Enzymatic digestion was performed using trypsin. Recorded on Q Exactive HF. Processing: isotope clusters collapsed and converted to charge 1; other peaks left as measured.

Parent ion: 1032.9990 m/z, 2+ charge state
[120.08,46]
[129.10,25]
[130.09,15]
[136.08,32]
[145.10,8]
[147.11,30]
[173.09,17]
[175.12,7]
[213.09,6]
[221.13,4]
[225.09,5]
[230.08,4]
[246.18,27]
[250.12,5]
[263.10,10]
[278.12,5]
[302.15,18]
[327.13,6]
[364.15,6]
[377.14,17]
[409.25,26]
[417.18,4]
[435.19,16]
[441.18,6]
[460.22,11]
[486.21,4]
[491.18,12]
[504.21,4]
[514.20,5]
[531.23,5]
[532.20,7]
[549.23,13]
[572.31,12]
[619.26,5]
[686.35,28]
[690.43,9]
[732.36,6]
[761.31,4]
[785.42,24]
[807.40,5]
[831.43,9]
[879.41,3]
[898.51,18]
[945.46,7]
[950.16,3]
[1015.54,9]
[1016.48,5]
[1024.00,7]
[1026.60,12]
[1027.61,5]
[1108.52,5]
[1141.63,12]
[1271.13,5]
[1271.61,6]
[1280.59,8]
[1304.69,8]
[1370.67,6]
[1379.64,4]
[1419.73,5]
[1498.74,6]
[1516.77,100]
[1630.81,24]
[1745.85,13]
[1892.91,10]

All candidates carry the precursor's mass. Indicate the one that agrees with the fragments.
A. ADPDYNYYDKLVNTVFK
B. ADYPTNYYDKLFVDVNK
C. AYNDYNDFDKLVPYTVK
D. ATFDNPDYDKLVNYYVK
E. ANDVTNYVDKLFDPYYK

D - ATFDNPDYDKLVNYYVK. Matched b and y fragment ions: 1 for A, 1 for B, 2 for C, 20 for D and 2 for E.

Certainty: 99%
Peak labels:
147.11  y1
246.18  y2
409.25  y3
572.31  y4
686.35  y5
785.42  y6
898.51  y7
1026.60  y8
1141.63  y9
1304.69  y10
1419.73  y11
1516.77  y12
1630.81  y13
1745.85  y14
1892.91  y15
173.09  b2
435.19  b4
549.23  b5
761.31  b7
1280.59  b11
129.10  y1-H2O
130.09  y1-NH3
807.40  y13-NH3²⁺
302.15  b3-H2O
417.18  b4-H2O
532.20  b5-NH3
145.10  a2
1024.00  parent-H2O²⁺
213.09  int. PD
230.08  int. DN
263.10  int. FD
327.13  int. YY
364.15  int. TFD
377.14  int. FDN
441.18  int. NYY
491.18  int. PDYD
120.08  imm(F)
136.08  imm(Y)